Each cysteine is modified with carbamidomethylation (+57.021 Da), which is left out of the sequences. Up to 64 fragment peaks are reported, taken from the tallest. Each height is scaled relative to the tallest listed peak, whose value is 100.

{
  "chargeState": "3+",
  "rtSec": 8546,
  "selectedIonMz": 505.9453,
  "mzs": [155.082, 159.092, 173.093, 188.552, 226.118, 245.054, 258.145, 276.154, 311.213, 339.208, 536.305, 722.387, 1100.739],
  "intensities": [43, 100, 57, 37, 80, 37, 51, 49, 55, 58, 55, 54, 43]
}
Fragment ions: 159.092 (Imm-W), 226.118 (b3), 339.208 (b4), 536.305 (y4), 722.387 (y5), 258.145 (y2-H2O), 276.154 (y2), 155.082 (b2)
What it could be:
- GPALLQDVWFLEK (prob. 0.99)
Mods: none
Molecular formula: C73H110N16O19
Calculated monoisotopic mass: 1514.8133 Da
Precursor error: +0.5 ppm
Share of listed intensity explained: 68%
Organism: Cupriavidus metallidurans
Neutral mass: 1514.814 Da

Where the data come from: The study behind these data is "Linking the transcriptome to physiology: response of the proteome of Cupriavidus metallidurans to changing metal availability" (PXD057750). The sample was obtained from Cupriavidus metallidurans CH34. The sample: medium: Tris-buffered mineral salt medium with sodium gluconate. Digest: trypsin. Fragmentation by HCD; spectra measured on Orbitrap Exploris 480.